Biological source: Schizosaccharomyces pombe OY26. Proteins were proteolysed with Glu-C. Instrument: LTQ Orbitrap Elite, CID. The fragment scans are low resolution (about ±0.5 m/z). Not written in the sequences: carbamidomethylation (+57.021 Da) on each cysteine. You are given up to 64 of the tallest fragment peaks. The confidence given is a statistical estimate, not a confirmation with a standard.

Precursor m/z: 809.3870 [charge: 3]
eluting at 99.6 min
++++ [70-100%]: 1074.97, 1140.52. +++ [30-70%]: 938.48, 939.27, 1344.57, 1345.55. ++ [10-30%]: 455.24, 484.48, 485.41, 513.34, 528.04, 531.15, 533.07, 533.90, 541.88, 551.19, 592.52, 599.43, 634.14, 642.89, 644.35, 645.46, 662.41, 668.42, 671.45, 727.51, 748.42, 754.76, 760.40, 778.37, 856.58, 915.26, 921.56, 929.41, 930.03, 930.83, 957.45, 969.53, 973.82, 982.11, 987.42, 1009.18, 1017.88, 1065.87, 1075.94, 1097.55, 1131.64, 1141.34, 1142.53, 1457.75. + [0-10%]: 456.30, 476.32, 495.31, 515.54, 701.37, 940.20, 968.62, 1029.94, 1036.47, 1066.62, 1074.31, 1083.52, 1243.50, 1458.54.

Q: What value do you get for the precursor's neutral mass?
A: Taking the proton mass 1.00728 off the m/z and then multiplying by 3 gives 2425.139 Da.

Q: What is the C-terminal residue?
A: Glutamate, E.

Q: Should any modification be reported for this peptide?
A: No, nothing to report.

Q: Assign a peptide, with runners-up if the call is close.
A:
1) NKIVGSPCLLTTGQYGWSANME, probability 99%

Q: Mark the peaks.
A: 551.19 y5+, 957.45 y8+, 1243.50 y11+, 1344.57 y12+, 1457.75 y13+, 455.24 b4+, 599.43 b6+, 856.58 b8+, 969.53 b9+, 485.41 b9++, 541.88 b10++, 592.52 b11++, 642.89 b12++, 671.45 b13++, 938.48 b17++, 982.11 b18++, 1017.88 b19++, 1074.97 b20++, 1140.52 b21++, 495.31 b5-NH3+, 634.14 b12-H2O++, 1345.55 y12+ isotope

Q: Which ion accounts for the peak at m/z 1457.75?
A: What appears at m/z 1457.75 is y13+, namely the last 13 residues (LTTGQYGWSANME), charge 1+.